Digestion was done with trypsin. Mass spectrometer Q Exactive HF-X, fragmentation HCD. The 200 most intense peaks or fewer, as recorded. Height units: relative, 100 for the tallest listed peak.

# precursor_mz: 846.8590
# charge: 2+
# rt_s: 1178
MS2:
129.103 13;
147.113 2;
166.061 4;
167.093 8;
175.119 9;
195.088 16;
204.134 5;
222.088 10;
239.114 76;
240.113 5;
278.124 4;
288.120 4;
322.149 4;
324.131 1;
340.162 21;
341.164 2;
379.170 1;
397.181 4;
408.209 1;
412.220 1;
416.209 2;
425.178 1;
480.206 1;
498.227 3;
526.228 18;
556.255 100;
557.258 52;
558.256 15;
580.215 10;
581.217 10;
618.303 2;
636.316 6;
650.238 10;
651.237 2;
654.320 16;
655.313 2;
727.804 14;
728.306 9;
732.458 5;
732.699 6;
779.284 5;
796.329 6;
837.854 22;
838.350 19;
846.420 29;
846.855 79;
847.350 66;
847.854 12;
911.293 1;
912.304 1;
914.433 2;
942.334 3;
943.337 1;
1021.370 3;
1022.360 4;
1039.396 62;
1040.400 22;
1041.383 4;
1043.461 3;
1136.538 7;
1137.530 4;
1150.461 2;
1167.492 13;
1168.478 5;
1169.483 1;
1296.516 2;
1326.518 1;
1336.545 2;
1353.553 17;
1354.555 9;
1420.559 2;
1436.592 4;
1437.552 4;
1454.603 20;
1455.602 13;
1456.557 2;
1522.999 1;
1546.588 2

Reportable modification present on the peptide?
The answer is no.

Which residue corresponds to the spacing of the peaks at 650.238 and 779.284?
The two peaks differ by 129.046; this matches glutamate (E), residue mass 129.043.

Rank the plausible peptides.
THTGEKPYECPDCGR 0.99

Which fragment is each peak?
175.12 y(1)
239.11 b(2)
288.12 internal TGE
322.15 b(3)-H2O
340.16 b(3)
341.16 b(3) M+1
379.17 b(4)-H2O
397.18 b(4)
412.22 internal GEKP
425.18 internal HTGE
498.23 a(5)
526.23 b(5)
636.32 b(6)-H2O
650.24 y(6)
651.24 y(6) M+1
654.32 b(6)
727.80 y(13)++
728.31 y(13)++ M+1
779.28 y(7)
796.33 y(14)++
837.85 precursor-H2O++
838.35 precursor-H2O++ M+1
846.86 precursor++
847.35 precursor++ M+1
847.85 precursor++ M+2
914.43 b(8)
942.33 y(8)
943.34 y(8) M+1
1022.36 y(9)-NH3
1039.40 y(9)
1040.40 y(9) M+1
1150.46 y(10)-NH3
1167.49 y(10)
1336.55 y(12)-NH3
1353.55 y(12)
1354.56 y(12) M+1
1436.59 y(13)-H2O
1454.60 y(13)
1455.60 y(13) M+1

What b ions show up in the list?
b2, b3, b4, b5, b6 and b8.